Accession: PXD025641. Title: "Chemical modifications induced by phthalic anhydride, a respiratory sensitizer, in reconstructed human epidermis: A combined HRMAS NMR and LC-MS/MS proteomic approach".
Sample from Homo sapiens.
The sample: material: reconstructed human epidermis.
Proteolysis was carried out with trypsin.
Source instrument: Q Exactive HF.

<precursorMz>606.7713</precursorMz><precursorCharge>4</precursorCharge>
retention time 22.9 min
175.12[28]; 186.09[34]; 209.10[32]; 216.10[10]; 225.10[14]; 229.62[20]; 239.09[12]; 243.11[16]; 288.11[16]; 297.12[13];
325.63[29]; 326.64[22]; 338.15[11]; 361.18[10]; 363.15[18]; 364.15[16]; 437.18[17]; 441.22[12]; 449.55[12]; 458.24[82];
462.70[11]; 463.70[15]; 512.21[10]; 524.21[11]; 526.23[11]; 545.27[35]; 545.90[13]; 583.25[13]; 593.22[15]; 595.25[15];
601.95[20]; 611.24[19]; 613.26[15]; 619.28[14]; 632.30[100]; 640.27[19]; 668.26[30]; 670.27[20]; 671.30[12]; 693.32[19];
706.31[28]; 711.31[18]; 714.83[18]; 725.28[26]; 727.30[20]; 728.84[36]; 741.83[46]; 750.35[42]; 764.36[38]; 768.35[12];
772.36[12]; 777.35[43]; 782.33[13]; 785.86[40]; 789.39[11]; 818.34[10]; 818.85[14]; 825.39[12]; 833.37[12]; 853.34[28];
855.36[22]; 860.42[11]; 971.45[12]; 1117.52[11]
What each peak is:
y1	175.12
b2	209.10
y4++	229.62
int GGQ	243.11
b7-H2O++	326.64
b3	338.15
y3	361.18
b8++	364.15
y4	458.24
b10++	463.70
b5	526.23
y5	545.27
b6-H2O	595.25
b6	613.26
y6	632.30
b7	670.27
b8	727.30
b17++	818.85
b9	855.36
Interpretation: HAETSSGGQAASSHEQARSSPGER (90%)
Modifications: none
Chemical formula: C94H150N36O40
Calculated mass: 2423.0810 Da
Error: -10.3 ppm
Bond coverage: 14 of 23
From protein: Filaggrin (FLG, P20930)
Taxon: Homo sapiens
Measured neutral mass: 2423.056 Da
Residues the ladder does not order: H1-A2, T4-S5, A11-A17, G22-E23